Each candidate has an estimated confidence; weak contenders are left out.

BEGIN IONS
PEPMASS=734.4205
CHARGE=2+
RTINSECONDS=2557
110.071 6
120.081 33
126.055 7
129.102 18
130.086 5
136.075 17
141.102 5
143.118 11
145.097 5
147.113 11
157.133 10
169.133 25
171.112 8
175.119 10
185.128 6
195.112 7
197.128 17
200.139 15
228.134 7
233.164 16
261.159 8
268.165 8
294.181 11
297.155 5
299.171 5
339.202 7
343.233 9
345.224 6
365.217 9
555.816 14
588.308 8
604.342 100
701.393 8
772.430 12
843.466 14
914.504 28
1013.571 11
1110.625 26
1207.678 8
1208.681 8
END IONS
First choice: LFPPVAAALNEIGR
ID confidence: 0.99
Calculated mass: 1466.8245 Da; Error: +1.3 ppm; Explained intensity: 84%; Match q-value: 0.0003; Precursor neutral mass: 1466.826 Da; Order taken from the database: L1-F2, N10-E11, I12-G13
Labelled peaks: imm. F = 120.08, internal-VA-CO = 143.12, internal-AL-CO = 157.13, internal-PV-CO = 169.13, internal-VA = 171.11, y1 = 175.12, internal-AL = 185.13, internal-PP = 195.11, internal-PV = 197.13, internal-LN-CO = 200.14, internal-LN = 228.13, a2 = 233.16, b2 = 261.16, internal-PVA = 268.17, internal-PPV = 294.18, internal-ALN = 299.17, internal-PVAA = 339.20, y3 = 345.22, internal-PPVA = 365.22, y11^2+ = 555.82, y5 = 588.31, y12^2+ = 604.34, y6 = 701.39, y7 = 772.43, y8 = 843.47, y9 = 914.50, y10 = 1013.57, y11 = 1110.63, y12 = 1207.68, y12 iso1 = 1208.68

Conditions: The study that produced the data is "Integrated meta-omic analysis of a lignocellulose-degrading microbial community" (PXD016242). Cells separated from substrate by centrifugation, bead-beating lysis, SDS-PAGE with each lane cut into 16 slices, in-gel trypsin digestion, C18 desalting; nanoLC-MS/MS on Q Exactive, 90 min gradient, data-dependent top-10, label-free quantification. Recorded for this sample: organism: SEM1b microbial consortium (Ruminiclostridium thermocellum, Coprothermobacter proteolyticus, Methanothermobacter thermautotrophicus and others); material: cells from culture; medium: spruce cellulose medium; time: 18 h. Protease for the digest: trypsin. Instrument used: Q Exactive. Fragmentation used: HCD.